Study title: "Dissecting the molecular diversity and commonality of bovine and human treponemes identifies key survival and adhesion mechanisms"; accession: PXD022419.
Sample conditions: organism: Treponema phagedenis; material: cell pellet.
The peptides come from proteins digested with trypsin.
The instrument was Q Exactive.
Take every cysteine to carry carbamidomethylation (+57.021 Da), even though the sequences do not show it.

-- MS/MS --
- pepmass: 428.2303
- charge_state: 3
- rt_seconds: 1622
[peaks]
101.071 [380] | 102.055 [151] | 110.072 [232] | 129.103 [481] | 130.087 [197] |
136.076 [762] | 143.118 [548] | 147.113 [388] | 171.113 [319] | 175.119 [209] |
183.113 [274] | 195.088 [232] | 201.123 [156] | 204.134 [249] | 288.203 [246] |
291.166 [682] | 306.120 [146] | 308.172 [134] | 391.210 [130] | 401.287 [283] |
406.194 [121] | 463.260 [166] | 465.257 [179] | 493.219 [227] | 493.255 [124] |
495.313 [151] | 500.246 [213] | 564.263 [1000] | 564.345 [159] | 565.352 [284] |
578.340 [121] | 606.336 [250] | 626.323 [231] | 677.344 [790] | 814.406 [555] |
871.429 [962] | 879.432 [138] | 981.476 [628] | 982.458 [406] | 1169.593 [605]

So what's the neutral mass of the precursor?
Subtract 1.00728 from the m/z and multiply the result by 3: 1281.669 Da.

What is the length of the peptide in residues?
It contains 13 residues.

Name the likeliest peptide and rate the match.
IGLQGHIASDSGK (0.99)

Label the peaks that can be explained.
Imm-Q 101.071, Imm-H 110.072, y1-H2O 129.103, y1-NH3 130.087, a2 143.118, y1 147.113, b2 171.113, y4-NH3²⁺ 195.088, y2 204.134, y3 291.166, internal-GHI 308.172, y4 406.194, y10²⁺ 500.246, y6 564.263, a6 578.340, b6 606.336, y7 677.344, y8 814.406, y9 871.429, y10-H2O 981.476, y10-NH3 982.458, y12 1169.593